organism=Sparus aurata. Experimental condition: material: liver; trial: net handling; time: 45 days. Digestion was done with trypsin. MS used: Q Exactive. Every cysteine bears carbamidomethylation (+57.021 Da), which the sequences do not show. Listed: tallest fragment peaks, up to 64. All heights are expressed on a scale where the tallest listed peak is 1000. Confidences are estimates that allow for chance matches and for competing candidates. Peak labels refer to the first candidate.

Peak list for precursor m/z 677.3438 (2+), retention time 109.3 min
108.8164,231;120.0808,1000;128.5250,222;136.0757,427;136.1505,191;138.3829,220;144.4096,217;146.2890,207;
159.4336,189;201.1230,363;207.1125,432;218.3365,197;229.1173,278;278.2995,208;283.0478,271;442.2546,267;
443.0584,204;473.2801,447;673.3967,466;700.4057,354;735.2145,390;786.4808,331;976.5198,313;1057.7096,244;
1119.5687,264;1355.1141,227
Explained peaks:
ion	m/z
immonium Y	136.0757
a2	207.1125
y4	473.2801
y6	673.3967
y7	786.4808
y10	1119.5687
Best candidate: YASDMLSLALNR
Estimated probability: 0.90
Precursor error: -2.1 ppm | Intensity explained: 29% | Protein: 3-keto-steroid reductase/17-beta-hydroxysteroid dehydrogenase 7 (HSD17B7, A0A671UME1) | Location: 217-228 | Order not shown by the fragments: Y1-A2, S3-M5, S7-L8, A9-R12